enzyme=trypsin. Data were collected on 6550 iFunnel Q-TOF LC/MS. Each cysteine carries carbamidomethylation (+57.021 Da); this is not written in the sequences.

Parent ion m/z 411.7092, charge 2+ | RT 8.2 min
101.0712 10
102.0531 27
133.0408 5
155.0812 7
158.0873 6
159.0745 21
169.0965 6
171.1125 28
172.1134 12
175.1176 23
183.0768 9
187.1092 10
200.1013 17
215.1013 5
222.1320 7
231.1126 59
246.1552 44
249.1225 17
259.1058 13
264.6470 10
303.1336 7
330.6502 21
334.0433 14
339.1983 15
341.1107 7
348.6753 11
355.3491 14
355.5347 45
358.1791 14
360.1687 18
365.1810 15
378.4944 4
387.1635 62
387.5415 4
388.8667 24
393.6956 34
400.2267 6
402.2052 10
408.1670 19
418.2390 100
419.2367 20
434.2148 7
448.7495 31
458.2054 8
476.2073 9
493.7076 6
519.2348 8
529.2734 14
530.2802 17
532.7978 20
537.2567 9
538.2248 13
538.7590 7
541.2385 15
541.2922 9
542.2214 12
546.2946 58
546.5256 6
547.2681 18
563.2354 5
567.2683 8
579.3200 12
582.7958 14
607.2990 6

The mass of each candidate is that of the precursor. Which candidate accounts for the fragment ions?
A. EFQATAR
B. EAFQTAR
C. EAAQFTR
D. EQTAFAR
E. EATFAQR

A

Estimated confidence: 99%
Matched peaks: 101.0712 imm Q; 102.0531 a(1); 175.1176 y(1); 246.1552 y(2); 249.1225 a(2); 259.1058 b(2)-H2O; 264.6470 y(5)-H2O²⁺; 387.1635 b(3)-H2O; 400.2267 y(4)-H2O; 418.2390 y(4); 458.2054 b(4)-H2O; 476.2073 b(4); 529.2734 y(5)-NH3; 546.2946 y(5)